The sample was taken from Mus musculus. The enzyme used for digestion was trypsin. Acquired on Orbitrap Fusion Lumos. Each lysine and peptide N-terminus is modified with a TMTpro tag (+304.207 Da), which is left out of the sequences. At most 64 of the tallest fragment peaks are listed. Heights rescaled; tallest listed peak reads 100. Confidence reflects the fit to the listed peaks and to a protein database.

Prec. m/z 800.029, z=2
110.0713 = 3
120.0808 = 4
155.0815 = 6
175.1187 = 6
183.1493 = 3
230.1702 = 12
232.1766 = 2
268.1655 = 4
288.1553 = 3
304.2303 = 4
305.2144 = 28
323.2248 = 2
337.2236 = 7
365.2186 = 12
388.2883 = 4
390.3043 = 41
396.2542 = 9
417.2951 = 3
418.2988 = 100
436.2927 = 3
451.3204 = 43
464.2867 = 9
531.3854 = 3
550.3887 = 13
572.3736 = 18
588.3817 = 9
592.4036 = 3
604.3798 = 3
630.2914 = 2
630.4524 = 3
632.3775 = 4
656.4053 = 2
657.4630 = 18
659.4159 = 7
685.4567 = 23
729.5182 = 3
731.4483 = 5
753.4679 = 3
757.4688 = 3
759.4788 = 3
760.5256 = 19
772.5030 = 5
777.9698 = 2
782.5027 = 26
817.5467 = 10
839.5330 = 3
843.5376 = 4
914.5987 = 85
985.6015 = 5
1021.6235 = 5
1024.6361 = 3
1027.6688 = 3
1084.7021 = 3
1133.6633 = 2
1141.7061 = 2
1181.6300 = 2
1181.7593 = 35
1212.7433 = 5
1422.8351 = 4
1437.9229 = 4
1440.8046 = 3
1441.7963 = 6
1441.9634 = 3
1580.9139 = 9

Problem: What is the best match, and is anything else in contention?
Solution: {"LPGLPGPLVK": 0.99}

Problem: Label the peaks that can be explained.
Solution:
PG internal 155.0815
PGL internal 268.1655
whole tag 305.2144
PGLP internal 365.2186
a1 390.3043
b1 418.2988
y1 451.3204
PGPLV internal 464.2867
y2 550.3887
b3 572.3736
a4 657.4630
b4 685.4567
y4 760.5256
b5 782.5027
y5 817.5467
b6 839.5330
y6 914.5987
y8 1084.7021
y9 1181.7593

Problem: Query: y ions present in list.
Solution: y1, y2, y4, y5, y6, y8 and y9.

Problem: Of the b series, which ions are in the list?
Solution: b1, b3, b4, b5 and b6.